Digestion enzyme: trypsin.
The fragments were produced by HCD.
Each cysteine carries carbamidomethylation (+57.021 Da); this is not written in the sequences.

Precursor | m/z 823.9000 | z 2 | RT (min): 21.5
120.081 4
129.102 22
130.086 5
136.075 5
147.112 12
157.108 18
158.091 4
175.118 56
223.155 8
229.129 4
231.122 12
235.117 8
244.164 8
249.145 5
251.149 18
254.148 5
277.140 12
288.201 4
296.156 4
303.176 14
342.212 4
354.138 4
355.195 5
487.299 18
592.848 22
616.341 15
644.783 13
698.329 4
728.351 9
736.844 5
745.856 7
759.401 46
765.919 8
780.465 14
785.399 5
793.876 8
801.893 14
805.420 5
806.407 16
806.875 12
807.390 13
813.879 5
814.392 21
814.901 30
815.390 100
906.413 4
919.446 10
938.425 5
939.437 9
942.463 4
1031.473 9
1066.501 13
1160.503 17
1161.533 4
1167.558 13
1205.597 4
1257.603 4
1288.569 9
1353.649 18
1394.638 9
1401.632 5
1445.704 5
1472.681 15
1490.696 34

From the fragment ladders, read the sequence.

The neutral mass calculated from the precursor m/z 823.9000 and charge 2+ is 1645.785 Da.

y series, reading in from the C-terminus, initial value water plus a proton (19.018):
y1 175.118: +156.100 = R
y 487.299: +312.181 = a gap, not read here
y 616.341: +129.042 = E
y 919.446: +303.105 = a gap, not read here
y 1066.501: +147.055 = F
y 1167.558: +101.057 = T
y 1353.649: +186.091 = W
y 1490.696: +137.047 = H
Delta mass, final y ion to intact peptide (MH+): 156.10 = R

Reading from the N-terminal end, the b series starts at a proton (1.007):
b 728.351: +727.344 = a gap, not read here
b 815.390: +87.039 = S
b 1031.473: +216.083 = a gap (could be D + T, or E + S, in either order)
b 1160.503: +129.030 = E
b 1288.569: +128.066 = Q
b 1472.681: +184.112 = a gap (could be A + L/I, in either order)
Difference between MH+ less water and the last b ion: 156.10 = R

So far the sequence reads RHWTFS<216.083>EQ<184.112>R, with masses in place of the unread parts.

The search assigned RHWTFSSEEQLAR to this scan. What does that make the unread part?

The gap of 216.083 is SE, calculated 216.075.
The gap of 184.112 is LA, calculated 184.121.
The peptide's calculated mass is 1645.796 Da.

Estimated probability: 0.99
What each peak is: 175.118: y1, 487.299: y4, 616.341: y5, 919.446: y8, 1066.501: y9, 1167.558: y10, 1353.649: y11, 1490.696: y12, 745.856: y12++, 728.351: b5, 815.390: b6, 1031.473: b8, 1160.503: b9, 1288.569: b10, 644.783: b10++, 1401.632: b11, 1472.681: b12, 736.844: b12++, 157.108: y1-H2O, 158.091: y1-NH3, 229.129: y2-NH3, 342.212: y3-NH3, 814.392: y7-H2O, 277.140: b2-NH3, 814.901: precursor-H2O++, 120.081: F immonium